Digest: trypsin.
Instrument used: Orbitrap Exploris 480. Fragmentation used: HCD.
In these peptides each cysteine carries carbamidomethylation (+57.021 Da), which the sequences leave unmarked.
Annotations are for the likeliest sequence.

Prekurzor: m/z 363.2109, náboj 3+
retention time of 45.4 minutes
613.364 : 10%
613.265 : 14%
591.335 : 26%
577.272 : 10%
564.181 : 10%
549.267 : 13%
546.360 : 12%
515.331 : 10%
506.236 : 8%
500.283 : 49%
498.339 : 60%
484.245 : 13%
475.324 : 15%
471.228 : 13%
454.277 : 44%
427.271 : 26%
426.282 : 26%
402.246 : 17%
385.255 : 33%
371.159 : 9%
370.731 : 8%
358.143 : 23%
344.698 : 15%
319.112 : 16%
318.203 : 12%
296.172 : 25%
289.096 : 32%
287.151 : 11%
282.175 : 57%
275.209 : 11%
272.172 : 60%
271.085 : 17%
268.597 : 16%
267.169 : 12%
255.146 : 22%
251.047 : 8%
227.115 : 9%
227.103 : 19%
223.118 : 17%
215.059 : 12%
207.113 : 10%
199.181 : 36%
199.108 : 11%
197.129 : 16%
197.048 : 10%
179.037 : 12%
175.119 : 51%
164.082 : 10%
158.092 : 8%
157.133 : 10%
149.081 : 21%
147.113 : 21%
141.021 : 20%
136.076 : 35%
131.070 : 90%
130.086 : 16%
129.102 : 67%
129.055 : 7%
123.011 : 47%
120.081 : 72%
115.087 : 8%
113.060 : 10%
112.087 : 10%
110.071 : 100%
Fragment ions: 129.102 [y1-18]; 130.086 [y1-17]; 147.113 [y1]; 199.108 [a2]; 227.103 [b2]; 275.209 [y2]; 358.143 [b3]; 471.228 [b4]; 475.324 [y4]; 546.360 [y5]
Proposed sequence: PEMLAASIKK
Probability: 90%
Formula: C48H86N12O14S
Precursor error: +0.1 ppm
Share of listed intensity explained: 14%
Precursor neutral mass: 1086.611 Da
Specificity: one end was not made by the enzyme
Order taken from the database: P1-E2, S7-I8